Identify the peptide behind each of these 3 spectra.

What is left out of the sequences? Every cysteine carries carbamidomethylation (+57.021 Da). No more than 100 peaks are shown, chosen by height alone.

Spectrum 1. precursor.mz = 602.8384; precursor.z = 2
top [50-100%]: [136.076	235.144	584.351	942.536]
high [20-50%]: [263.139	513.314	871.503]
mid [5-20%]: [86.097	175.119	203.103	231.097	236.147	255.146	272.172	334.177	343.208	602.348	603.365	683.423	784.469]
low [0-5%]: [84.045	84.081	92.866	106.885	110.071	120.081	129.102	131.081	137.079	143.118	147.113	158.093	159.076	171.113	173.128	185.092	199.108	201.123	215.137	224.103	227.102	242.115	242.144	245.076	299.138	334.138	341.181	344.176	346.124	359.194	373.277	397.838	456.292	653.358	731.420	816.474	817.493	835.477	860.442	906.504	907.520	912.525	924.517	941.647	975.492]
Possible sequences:
  YVASTVAGLAPR (99%)
PTMs: none
Formula: C54H89N15O16
Theoretical neutral mass: 1203.6612 Da
Protein's organism: Verticillium dahliae
Residues the ladder does not order: Y1-V2
Peak labels: a2 235.144, y10 942.536, imm. Y 136.076, y6 584.351, b2 263.139, y9 871.503, y5 513.314, y7 683.423, y8 784.469, b3 334.177, a2+i 236.147, imm. L/I 86.097, y3 343.208, y2 272.172, y2-NH3 255.146, y1 175.119, y4 456.292, internal AS 159.076, internal VA-CO 143.118, y10-H2O 924.517, imm. Y+i 137.079, internal TV-CO 173.128, internal TV 201.123, internal AS-CO 131.081, internal VA 171.113, internal VAST 359.194, y1-NH3 158.093

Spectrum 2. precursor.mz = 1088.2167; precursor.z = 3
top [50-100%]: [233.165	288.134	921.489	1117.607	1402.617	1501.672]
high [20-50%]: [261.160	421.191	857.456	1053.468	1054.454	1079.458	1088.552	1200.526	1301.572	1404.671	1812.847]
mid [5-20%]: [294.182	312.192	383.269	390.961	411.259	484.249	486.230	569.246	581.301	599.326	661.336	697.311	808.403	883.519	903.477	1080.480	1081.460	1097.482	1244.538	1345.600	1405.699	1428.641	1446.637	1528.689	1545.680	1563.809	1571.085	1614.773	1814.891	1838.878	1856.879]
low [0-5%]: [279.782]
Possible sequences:
  FICTTGKLPVPWPTLVTTFSYGVQCFSR (90%)
PTMs: only the fixed ones
Formula: C152H228N36O40S2
Theoretical neutral mass: 3261.6355 Da
Protein's organism: Aequorea victoria
Residues the ladder does not order: F1-I2, T4-K7, P9-V10, P11-V23, C25-R28
Peak labels: b10 1117.607, b8 921.489, a2 233.165, b3 421.191, b2 261.160, internal PVP 294.182, b8-H2O 903.477, b7 808.403, internal PTL 312.192, b11-NH3^2 599.326, y5 697.311, internal PTLV 411.259, y4 569.246

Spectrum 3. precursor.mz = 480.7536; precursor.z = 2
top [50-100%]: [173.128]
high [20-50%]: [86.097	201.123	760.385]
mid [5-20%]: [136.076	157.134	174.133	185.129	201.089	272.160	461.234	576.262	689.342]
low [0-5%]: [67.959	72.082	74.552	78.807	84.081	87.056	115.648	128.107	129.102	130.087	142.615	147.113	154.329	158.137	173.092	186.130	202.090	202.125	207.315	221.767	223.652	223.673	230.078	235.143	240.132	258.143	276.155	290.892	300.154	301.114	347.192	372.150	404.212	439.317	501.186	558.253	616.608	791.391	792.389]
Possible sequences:
  SIAIDGGAEK (99%)
PTMs: none
Formula: C40H69N11O16
Theoretical neutral mass: 959.4924 Da
Protein's organism: Verticillium dahliae
Residues the ladder does not order: S1-I2
Peak labels: a2 173.128, y8 760.385, b2 201.123, imm. L/I 86.097, y6 576.262, internal IA-CO 157.134, y5 461.234, b3 272.160, y7 689.342, internal IA 185.129, internal AE 201.089, a2+i 174.133, y1-H2O 129.102, internal AE-CO 173.092, y1 147.113, internal DGGA 301.114, y2 276.155, b2+i 202.125, internal AID 300.154, y2-H2O 258.143, y3 347.192, imm. K-NH3 84.081, internal IA-CO+i 158.137, internal DGG 230.078, y6-H2O 558.253, internal IA+i 186.130, y4 404.212, y1-NH3 130.087

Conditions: The sample was prepared from Verticillium dahliae JR2. The protease here was trypsin. Note that the instrument was Q Exactive HF. Fragment peaks have been charge-reduced to 1+ wherever their charge could be determined.